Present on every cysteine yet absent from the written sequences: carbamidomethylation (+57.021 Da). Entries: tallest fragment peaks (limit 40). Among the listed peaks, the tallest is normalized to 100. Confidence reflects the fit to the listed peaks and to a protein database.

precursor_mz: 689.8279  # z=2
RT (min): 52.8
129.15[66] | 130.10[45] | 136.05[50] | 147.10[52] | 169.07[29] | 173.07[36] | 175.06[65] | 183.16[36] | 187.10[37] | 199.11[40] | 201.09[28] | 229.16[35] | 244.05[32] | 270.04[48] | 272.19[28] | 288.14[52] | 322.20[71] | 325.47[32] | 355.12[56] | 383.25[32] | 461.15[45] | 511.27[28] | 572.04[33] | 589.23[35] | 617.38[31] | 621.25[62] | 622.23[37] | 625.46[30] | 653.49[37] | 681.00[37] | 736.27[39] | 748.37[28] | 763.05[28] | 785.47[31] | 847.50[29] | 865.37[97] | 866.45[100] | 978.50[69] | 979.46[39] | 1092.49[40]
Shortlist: {"EGTLIEDSPDFR": "99%"}
Precursor mass error: +0.0 ppm | Cleavages seen: 9 of 11 | Protein match: Myopalladin (MYPN, Q86TC9) | Protein positions: 471-482
Peak annotations:
169.07	b2-H2O
175.06	y1
187.10	b2
270.04	b3-H2O
288.14	b3
322.20	y2
383.25	b4-H2O
621.25	y5
625.46	y11²⁺
681.00	precursor-H2O²⁺
736.27	y6
847.50	y7-H2O
865.37	y7
978.50	y8
979.46	y8 isotope

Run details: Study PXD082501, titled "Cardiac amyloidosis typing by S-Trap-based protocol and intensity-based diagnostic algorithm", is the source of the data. Sampled organism(s): Homo sapiens. The sample: material: endomyocardial biopsy, amyloid-rich microdissected area; clinical group: cardiac amyloidosis; extract: S-Trap tryptic digest. Digestion: trypsin. Acquisition: HCD on Orbitrap Fusion. Fragments were measured at unit resolution, so match them within 0.5 m/z.